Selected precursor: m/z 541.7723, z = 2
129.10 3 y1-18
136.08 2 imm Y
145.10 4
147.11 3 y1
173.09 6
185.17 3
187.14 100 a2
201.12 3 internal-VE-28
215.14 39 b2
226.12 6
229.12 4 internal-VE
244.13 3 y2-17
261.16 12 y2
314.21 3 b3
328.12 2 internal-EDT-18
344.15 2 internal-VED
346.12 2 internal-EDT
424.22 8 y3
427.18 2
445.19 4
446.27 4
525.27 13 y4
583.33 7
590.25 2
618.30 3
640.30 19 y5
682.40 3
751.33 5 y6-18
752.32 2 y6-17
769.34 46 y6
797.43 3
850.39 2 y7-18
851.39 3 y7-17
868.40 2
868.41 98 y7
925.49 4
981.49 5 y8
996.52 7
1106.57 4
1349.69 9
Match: TLVEDTYNK (confident)
Modified residues: none
Formula: C47H75N11O18
Calculated mass: 1081.5292 Da
Intensity explained: 84%
From protein: Group XV phospholipase A2-like (LOC113493076, A0A7E5VEK8)
Location: 166-174

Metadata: The study's record names Spodoptera frugiperda and Trichoplusia ni. The sample: strain: High Five; material: cells; extract: tryptic peptides, high pH reversed-phase prefractionated; method: MaxQuant Andromeda peak list, HCD FTMS. The proteins underwent trypsin digestion. Fragment m/z values are singly charged equivalents where a charge could be assigned, and as recorded otherwise.